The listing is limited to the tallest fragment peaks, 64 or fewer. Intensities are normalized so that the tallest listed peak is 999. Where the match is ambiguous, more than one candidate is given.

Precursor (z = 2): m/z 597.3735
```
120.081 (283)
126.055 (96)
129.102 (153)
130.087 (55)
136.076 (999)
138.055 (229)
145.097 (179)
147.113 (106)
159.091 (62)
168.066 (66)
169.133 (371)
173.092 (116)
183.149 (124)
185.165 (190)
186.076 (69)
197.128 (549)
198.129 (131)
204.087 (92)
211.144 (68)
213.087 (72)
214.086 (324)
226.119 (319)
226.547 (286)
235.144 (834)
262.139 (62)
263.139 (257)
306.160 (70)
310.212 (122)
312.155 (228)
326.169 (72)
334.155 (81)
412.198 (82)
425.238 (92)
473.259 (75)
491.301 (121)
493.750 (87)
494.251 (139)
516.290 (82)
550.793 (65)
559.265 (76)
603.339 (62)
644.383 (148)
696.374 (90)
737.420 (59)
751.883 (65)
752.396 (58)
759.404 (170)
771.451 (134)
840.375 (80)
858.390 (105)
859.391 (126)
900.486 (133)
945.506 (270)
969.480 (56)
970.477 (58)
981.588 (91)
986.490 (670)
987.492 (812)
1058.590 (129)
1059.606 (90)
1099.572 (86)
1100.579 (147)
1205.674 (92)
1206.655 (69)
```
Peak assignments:
147.113 y1 +K
771.451 y6
981.588 y8 +PL
491.301 y8++
310.212 b3 +VIP
129.102 y1-H2O
130.087 y1-NH3
185.165 a2
120.081 imm F
Putative peptide: VIPLFVHQIK
Confidence in the match: 55%
Alternative assignments: another sequence or form [45%]
Precursor neutral mass: 1192.732 Da

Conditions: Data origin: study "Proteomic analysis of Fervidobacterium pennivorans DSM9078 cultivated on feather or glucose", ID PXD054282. organism=Fervidobacterium pennivorans DSM 9078. Recorded for this sample: strain: DSM 9078; genome: CP003260. Protease used: trypsin. Tandem mass spectra were obtained on Orbitrap Exploris 480.